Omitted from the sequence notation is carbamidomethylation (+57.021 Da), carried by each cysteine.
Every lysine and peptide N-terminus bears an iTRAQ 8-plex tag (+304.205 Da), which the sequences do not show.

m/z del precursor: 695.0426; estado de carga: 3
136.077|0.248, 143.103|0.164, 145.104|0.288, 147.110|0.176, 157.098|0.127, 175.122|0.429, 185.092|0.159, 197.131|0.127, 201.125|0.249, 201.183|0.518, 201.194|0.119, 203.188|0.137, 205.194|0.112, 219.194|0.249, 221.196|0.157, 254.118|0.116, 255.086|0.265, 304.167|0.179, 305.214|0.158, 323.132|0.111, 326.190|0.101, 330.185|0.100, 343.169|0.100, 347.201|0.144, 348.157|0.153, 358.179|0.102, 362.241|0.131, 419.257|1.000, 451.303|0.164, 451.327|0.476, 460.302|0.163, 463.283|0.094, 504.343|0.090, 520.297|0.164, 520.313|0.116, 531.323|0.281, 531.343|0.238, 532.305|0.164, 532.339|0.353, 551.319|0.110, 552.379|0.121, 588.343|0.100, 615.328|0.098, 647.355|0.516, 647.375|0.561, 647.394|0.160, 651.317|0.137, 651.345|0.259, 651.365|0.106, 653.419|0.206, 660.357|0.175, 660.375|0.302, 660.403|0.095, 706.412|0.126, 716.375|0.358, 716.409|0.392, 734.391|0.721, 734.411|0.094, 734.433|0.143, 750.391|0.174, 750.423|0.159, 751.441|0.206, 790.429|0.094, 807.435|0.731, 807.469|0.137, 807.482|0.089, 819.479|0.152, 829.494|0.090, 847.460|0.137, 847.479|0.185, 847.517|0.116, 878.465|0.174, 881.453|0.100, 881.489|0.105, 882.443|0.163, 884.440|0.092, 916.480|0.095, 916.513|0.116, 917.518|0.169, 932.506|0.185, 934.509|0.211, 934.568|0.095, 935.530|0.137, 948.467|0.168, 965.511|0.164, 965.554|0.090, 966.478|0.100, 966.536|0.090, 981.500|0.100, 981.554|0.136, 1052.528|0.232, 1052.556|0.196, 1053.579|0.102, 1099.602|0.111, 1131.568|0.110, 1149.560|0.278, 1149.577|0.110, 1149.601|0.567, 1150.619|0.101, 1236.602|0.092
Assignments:
175.122,y1
347.201,y3
531.323,y5
660.375,y6
807.435,y7
878.465,y8
965.511,y9
1052.528,y10
1149.601,y11
1236.602,y12
419.257,b1
532.339,b2
647.375,b3
734.391,b4
847.479,b5
934.509,b6
948.467,y9-17
1131.568,y11-18
716.375,b4-18
916.513,b6-18
504.343,a2
348.157,internal-AFE
305.214,tag ion
ID: NIDSLSPSSAFEALTAR [99%]
Mods: only the fixed ones
Calculated mass: 2082.0900 Da
Bonds covered: 14 of 16
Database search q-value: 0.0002
Species: Arachis hypogaea
Observed mass: 2082.106 Da
Order not shown by the fragments: A13-L14, T15-A16

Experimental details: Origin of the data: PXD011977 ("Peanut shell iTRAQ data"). Sample source (organism): Arachis hypogaea. Sample conditions: run type: fraction series; material: shell; extract: high-pH reversed-phase peptide fraction; itraq channels: mixed treatment conditions. Enzyme: trypsin. Data acquired on TripleTOF 5600.